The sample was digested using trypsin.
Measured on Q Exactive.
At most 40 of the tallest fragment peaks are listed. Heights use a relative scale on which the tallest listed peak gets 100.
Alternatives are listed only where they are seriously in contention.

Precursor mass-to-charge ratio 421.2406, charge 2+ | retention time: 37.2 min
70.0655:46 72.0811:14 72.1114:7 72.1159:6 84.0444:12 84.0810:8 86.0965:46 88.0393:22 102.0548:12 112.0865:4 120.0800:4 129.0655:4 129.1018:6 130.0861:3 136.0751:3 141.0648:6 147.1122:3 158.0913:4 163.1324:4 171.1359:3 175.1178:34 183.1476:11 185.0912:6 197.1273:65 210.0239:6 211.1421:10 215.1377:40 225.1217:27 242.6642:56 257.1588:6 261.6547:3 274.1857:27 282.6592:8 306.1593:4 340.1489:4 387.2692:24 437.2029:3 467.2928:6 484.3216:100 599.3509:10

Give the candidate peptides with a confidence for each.
ELDPLVR [0.99]

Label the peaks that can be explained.
  484.3216 y4
  242.6642 y4^2
  86.0965 imm. L/I
  70.0655 imm. P
  215.1377 a2
  175.1178 y1
  225.1217 b2-H2O
  274.1857 y2
  387.2692 y3
  88.0393 imm. D
  72.0811 imm. V
  102.0548 a1
  84.0444 imm. E-H2O
  183.1476 int(PL-CO)
  599.3509 y5
  211.1421 int(PL)
  257.1588 y2-NH3
  467.2928 y4-NH3
  158.0913 y1-NH3
  340.1489 b3-H2O
  112.0865 imm. R-NH3
  437.2029 b4-H2O

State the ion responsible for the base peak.
mz=484.3216; ion=y4; description=the last 4 residues (PLVR), charge 1+